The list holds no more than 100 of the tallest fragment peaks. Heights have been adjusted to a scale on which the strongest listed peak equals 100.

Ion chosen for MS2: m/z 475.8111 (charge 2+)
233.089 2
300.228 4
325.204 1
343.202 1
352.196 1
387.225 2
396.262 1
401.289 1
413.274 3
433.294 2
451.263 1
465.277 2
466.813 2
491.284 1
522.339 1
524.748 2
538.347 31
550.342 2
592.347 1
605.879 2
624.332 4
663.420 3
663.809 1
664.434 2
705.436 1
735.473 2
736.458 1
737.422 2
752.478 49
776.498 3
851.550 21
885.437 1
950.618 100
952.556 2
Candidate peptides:
1. VVK(+86.04)HLIR (weak)
2. VVK(+86.04)HLLR (weak)
These differ only by I and L, which have the same mass.
Fragment annotation for the first candidate:
ion	m/z
internal K(+86.04)H	352.196
y3	401.289
b3	413.274
precursor-H2O^2+	466.813
a4	522.339
y4	538.347
b4	550.342
b5	663.420
y5	752.478
b6	776.498
y6	851.550
precursor	950.618

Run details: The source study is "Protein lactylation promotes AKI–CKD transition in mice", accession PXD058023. Material from Mus musculus was analysed. The sample: material: kidney. Cleaved with trypsin. Acquisition was done on timsTOF Pro. Fragments with a clear isotope pattern were recalculated as singly charged ions.